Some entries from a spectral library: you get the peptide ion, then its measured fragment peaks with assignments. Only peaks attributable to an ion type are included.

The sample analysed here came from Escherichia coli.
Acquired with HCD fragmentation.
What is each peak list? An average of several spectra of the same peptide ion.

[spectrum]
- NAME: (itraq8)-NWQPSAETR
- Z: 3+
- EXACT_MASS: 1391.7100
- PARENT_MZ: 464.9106
| ProductMz | int | Annotation |
| ---: | ---: | ---: |
| 101.071 | 14 | imm Q |
| 158.093 | 12 | y(1)-NH3 |
| 159.092 | 100 | imm W |
| 175.119 | 32 | y(1) |
| 259.141 | 8 | y(2)-NH3 |
| 276.167 | 26 | y(2) |
| 305.210 | 17 | whole tag |
| 391.257 | 6 | a(1) |
| 419.253 | 85 | b(1) |
| 563.278 | 13 | y(5) |
| 577.339 | 8 | a(2) |
| 605.334 | 9 | b(2) |
| 642.321 | 6 | y(6)-H2O |
| 660.332 | 61 | y(6) |
| 771.364 | 7 | y(7)-NH3 |
Match probability: 0.99

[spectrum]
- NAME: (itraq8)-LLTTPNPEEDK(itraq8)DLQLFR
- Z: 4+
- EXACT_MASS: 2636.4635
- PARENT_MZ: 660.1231
| ProductMz | int | Annotation |
| ---: | ---: | ---: |
| 101.072 | 15 | imm Q |
| 102.056 | 12 | imm E |
| 175.120 | 35 | y(1) |
| 305.212 | 41 | whole tag |
| 418.296 | 100 | b(1) |
| 531.381 | 43 | b(2) |
| 612.379 | 15 | y(7)++ |
| 614.419 | 35 | b(3)-H2O |
| 632.428 | 13 | b(3) |
| 715.468 | 16 | b(4)-H2O |
| 733.481 | 13 | b(4) |
| 791.446 | 12 | y(6) |
| 847.459 | 51 | y(11)++ |
| 953.007 | 13 | y(13)++ |
Match probability: 0.99

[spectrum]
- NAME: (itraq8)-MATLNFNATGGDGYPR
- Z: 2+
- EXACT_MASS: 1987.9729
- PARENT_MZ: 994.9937
| ProductMz | int | Annotation |
| ---: | ---: | ---: |
| 136.077 | 7 | imm Y |
| 175.120 | 18 | y(1) |
| 255.147 | 35 | y(2)-NH3 |
| 272.174 | 24 | y(2) |
| 305.212 | 33 | whole tag |
| 408.259 | 14 | a(1) |
| 436.254 | 73 | b(1) |
| 479.296 | 7 | a(2) |
| 492.262 | 100 | y(4) |
| 507.293 | 22 | b(2) |
| 590.329 | 8 | b(3)-H2O |
| 608.342 | 15 | b(3) |
| 822.381 | 12 | y(8) |
| 835.469 | 13 | b(5) |
| 893.418 | 7 | y(9) |
| 986.483 | 7 | precursor-NH3++ |
| 1007.469 | 14 | y(10) |
| 1154.520 | 10 | y(11) |
| 1268.578 | 18 | y(12) |
| 1381.662 | 12 | y(13) |
| 1382.649 | 9 | y(13) iso1 |
| 1482.705 | 16 | y(14) |
| 1483.732 | 14 | y(14) iso1 |
| 1553.743 | 28 | y(15) |
| 1554.752 | 30 | b(13) |
| 1555.732 | 12 | b(13) iso1 |
Match probability: 0.99

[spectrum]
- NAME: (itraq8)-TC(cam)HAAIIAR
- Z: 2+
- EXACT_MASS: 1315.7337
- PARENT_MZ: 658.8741
| ProductMz | int | Annotation |
| ---: | ---: | ---: |
| 110.072 | 55 | imm H |
| 158.093 | 15 | y(1)-NH3 |
| 175.120 | 100 | y(1) |
| 229.130 | 11 | y(2)-NH3 |
| 246.157 | 16 | y(2) |
| 305.212 | 21 | whole tag |
| 359.241 | 10 | y(3) |
| 387.697 | 34 | b(4)++ |
| 406.260 | 16 | b(1) |
| 423.217 | 63 | b(5)++ |
| 472.327 | 7 | y(4) |
| 479.759 | 12 | b(6)++ |
| 543.362 | 18 | y(5) |
| 566.287 | 8 | b(2) |
| 614.403 | 29 | y(6) |
| 649.870 | 23 | precursor-H2O++ |
| 675.359 | 6 | a(3) |
| 703.347 | 9 | b(3) |
| 751.458 | 25 | y(7) |
| 845.427 | 13 | b(5) |
| 911.495 | 37 | y(8) |
Match probability: 0.99

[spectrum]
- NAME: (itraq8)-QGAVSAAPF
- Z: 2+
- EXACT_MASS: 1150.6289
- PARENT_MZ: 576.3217
| ProductMz | int | Annotation |
| ---: | ---: | ---: |
| 101.071 | 2 | imm Q |
| 141.103 | 5 | int(AP-CO) |
| 166.087 | 4 | y(1) |
| 169.097 | 6 | int(AP) |
| 263.140 | 100 | y(2) |
| 305.210 | 9 | whole tag |
| 334.177 | 2 | y(3) |
| 433.269 | 16 | b(1) |
| 490.292 | 8 | b(2) |
| 533.332 | 4 | a(3) |
| 561.328 | 20 | b(3) |
| 632.402 | 2 | a(4) |
| 660.403 | 14 | b(4) |
| 729.419 | 10 | b(5)-H2O |
| 747.430 | 11 | b(5) |
| 790.477 | 4 | a(6) |
| 800.457 | 9 | b(6)-H2O |
| 818.467 | 18 | b(6) |
| 889.506 | 18 | b(7) |
Match probability: 0.99

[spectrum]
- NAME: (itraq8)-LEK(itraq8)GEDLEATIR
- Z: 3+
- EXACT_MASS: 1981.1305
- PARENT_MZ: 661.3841
| ProductMz | int | Annotation |
| ---: | ---: | ---: |
| 102.056 | 44 | imm E |
| 158.093 | 15 | y(1)-NH3 |
| 175.120 | 100 | y(1) |
| 288.205 | 16 | y(2) |
| 305.212 | 95 | whole tag |
| 390.300 | 14 | a(1) |
| 418.297 | 98 | b(1) |
| 460.291 | 30 | y(4) |
| 519.341 | 13 | a(2) |
| 547.343 | 23 | b(2) |
| 583.348 | 14 | b(5)++ |
| 640.871 | 38 | b(6)++ |
| 702.421 | 39 | y(6) |
| 761.931 | 14 | b(8)++ |
| 782.932 | 14 | y(11)++ |
| 817.442 | 18 | y(7) |
| 839.473 | 68 | b(10)-NH3++ |
| 1003.510 | 29 | y(9) |
Match probability: 0.99